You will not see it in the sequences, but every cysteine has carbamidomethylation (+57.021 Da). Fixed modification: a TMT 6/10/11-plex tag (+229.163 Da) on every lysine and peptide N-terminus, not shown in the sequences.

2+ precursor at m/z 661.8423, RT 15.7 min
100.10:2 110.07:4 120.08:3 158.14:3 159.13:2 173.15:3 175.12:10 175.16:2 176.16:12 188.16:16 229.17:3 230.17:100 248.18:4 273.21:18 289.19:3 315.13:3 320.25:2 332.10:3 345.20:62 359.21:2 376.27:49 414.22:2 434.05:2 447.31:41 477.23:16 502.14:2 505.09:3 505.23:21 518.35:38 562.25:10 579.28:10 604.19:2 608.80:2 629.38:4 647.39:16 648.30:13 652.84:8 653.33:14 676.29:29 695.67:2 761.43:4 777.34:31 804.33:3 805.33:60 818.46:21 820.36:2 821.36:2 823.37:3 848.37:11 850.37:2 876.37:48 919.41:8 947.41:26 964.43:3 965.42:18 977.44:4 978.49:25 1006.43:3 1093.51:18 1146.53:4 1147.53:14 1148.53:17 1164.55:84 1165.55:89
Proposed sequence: DCGNEAAK
Reliability: 0.99
Calculated monoisotopic mass: 1321.6702 Da
Bonds covered: 7 of 7
From protein: Mitochondrial amidoxime reducing component 2 (MTARC2, Q969Z3)
Protein's organism: Homo sapiens
Peak labels:
ion	m/z
y1	376.27
y2	447.31
y3	518.35
y4	647.39
y5	761.43
y6	818.46
y7	978.49
b1	345.20
b2	505.23
b3	562.25
b4	676.29
b5	805.33
b6	876.37
b7	947.41
y4-H2O	629.38
a2	477.23
a4	648.30
a5	777.34
a6	848.37
a7	919.41
precursor-H2O^2	652.84
precursor-NH3^2	653.33
int. NEA	315.13
int. CGN	332.10
whole tag	230.17

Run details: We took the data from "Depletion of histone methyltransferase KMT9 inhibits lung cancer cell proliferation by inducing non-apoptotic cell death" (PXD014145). Origin (species): Homo sapiens. Conditions of this sample: strain: A549; material: cells; time: 3 days after transfection; medium: DMEM with 10% fetal calf serum; mixed conditions: siControl and siKMT9alpha knock-down, 4 replicates each. The protease here was trypsin. For these measurements the instrument was Q Exactive and fragmentation was done by HCD.